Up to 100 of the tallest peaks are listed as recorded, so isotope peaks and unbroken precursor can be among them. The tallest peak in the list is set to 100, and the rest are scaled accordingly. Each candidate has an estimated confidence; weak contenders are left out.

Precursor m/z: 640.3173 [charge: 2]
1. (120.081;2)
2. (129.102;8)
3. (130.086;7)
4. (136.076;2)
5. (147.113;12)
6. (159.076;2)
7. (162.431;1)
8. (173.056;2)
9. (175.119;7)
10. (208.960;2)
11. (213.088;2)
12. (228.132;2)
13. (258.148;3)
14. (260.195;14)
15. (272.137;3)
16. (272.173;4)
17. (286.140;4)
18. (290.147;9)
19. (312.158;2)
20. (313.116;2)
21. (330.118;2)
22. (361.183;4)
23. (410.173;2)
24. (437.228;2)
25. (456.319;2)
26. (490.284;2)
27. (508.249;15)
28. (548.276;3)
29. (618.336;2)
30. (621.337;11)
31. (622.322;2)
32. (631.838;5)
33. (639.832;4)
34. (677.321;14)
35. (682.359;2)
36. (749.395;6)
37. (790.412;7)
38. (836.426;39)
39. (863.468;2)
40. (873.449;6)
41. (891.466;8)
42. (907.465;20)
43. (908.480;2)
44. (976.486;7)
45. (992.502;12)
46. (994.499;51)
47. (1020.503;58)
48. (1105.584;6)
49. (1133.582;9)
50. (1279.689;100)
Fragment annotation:
ion	m/z
y1	175.119
y2	290.147
y3	361.183
y4	508.249
y5	621.337
y6	749.395
y7	836.426
y8	907.465
y9	994.499
b2	173.056
b3	286.140
y2-H2O	272.137
y9-H2O	976.486
a3	258.148
imm. F	120.081
Top hit: DGLSASQIFAN(+0.98)R
How sure: 0.99
Calculated mass: 1278.6204 Da
Error: -0.3 ppm
Cleavages seen: 10 of 11
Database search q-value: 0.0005
Protein match: Inosine-5'-monophosphate dehydrogenase (LOC113508532, A0A7E5X472)
Species: Trichoplusia ni
Order taken from the database: D1-G2

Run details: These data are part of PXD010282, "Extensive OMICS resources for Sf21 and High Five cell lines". The study covers Spodoptera frugiperda and Trichoplusia ni. Sample details: strain: High Five; material: cells; extract: tryptic peptides, high pH reversed-phase prefractionated; method: MaxQuant Andromeda peak list, HCD FTMS. The protein sample was treated with trypsin for digestion. Fragment m/z values are singly charged equivalents where a charge could be assigned, and as recorded otherwise.